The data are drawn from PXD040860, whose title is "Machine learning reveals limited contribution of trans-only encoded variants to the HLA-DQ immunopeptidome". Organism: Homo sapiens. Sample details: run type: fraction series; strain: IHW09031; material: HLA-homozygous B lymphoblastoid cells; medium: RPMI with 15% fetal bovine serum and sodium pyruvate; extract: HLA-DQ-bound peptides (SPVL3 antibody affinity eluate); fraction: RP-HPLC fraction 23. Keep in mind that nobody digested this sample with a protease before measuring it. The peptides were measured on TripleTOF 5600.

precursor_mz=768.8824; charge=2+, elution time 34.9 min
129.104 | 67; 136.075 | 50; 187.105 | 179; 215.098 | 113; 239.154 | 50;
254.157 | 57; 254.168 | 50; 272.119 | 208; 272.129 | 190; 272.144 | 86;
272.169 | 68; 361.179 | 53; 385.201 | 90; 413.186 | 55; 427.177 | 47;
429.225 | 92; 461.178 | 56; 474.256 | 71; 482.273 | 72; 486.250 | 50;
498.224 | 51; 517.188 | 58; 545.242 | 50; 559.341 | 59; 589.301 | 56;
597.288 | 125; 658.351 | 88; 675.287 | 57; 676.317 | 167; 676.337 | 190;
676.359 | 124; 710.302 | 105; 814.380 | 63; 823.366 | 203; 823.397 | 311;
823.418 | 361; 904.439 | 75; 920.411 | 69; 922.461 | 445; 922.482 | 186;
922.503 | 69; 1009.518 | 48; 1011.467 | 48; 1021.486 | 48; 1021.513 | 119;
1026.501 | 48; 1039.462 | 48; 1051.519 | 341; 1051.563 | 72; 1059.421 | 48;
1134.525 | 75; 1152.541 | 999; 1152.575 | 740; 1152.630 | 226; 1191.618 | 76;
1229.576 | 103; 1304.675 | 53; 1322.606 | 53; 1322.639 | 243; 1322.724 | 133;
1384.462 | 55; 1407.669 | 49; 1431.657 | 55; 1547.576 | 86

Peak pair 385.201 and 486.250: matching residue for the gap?
Between the peaks lies a gap of 101.049, matching threonine (T), for which the residue mass is 101.048.

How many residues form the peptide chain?
The peptide is 14 residues long.

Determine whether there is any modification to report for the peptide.
No modifications to list.

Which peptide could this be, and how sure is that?
DVGITEVFSDRADL, probability 0.99

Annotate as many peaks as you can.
{"y4": 474.256, "y5 +D": 589.301, "y6 +S": 676.317, "y7 +F": 823.397, "y8 +V": 922.461, "y9 +E": 1051.519, "y10 +T": 1152.541, "y12 +GI": 1322.639, "b2 +DV": 215.098, "b3 +G": 272.129, "b4 +I": 385.201, "b5 +T": 486.250, "y8-H2O": 904.439, "y10-H2O": 1134.525, "b6-H2O": 597.288, "a2": 187.105}